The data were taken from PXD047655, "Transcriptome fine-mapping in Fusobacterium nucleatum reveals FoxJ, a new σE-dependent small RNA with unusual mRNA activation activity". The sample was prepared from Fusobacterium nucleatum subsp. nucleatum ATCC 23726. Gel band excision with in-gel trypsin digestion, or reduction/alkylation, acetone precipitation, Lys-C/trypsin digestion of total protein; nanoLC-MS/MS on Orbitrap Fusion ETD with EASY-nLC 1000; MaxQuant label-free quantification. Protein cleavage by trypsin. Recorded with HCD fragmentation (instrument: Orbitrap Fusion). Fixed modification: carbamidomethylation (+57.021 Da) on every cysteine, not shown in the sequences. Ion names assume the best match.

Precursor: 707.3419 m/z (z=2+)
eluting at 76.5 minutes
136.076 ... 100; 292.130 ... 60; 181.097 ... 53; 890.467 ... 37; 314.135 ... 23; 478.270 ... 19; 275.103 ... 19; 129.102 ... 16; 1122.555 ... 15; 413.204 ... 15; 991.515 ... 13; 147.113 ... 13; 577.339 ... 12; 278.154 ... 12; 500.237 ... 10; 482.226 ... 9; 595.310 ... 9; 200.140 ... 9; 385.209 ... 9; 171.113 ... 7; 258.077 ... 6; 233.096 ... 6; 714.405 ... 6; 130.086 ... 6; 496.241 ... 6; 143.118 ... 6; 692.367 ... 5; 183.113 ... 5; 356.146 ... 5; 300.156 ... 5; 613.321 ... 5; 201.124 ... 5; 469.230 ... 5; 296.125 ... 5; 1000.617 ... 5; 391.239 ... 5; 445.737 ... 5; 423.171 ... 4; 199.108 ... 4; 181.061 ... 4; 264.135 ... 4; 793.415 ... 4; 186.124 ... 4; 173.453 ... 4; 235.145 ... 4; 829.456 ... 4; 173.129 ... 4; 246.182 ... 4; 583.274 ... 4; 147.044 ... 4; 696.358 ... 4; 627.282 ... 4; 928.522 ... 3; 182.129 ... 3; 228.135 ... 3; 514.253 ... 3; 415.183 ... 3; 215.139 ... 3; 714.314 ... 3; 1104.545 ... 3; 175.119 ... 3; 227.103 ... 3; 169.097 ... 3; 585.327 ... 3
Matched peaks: 147.11 (y1 +K) | 278.15 (y2 +M) | 391.24 (y3 +I) | 478.27 (y4 +S) | 577.34 (y5 +V) | 692.37 (y6 +D) | 793.42 (y7 +T) | 890.47 (y8 +P) | 445.74 (y8^2+) | 991.52 (y9 +T) | 1122.56 (y10 +M) | 292.13 (b2 +YQ) | 423.17 (b3 +M) | 129.10 (y1-H2O) | 130.09 (y1-NH3) | 1104.55 (y10-H2O) | 275.10 (b2-NH3) | 264.14 (a2) | 171.11 (int TP-CO) | 173.13 (int SI-CO) | 181.10 (int TP-H2O) | 183.11 (int SI-H2O) | 199.11 (int TP) | 201.12 (int SI) | 233.10 (int MT) | 296.13 (int PTD-H2O) | 300.16 (int TPT) | 314.14 (int PTD) | 413.20 (int PTDV) | 415.18 (int TPTD) | 500.24 (int PTDVS) | 613.32 (int PTDVSI) | 136.08 (immonium Y)
Candidates:
#1 YQMTPTDVSIMK [high]
Modified residues: none | Formula: C61H100N14O20S2 | Monoisotopic mass: 1412.6680 Da | Error: +0.9 ppm | Explained intensity: 78% | Protein: Phosphoribosylformylglycinamidine synthase (purL, D5RA32) | Species: Fusobacterium nucleatum | Measured neutral mass: 1412.669 Da | Order taken from the database: Y1-Q2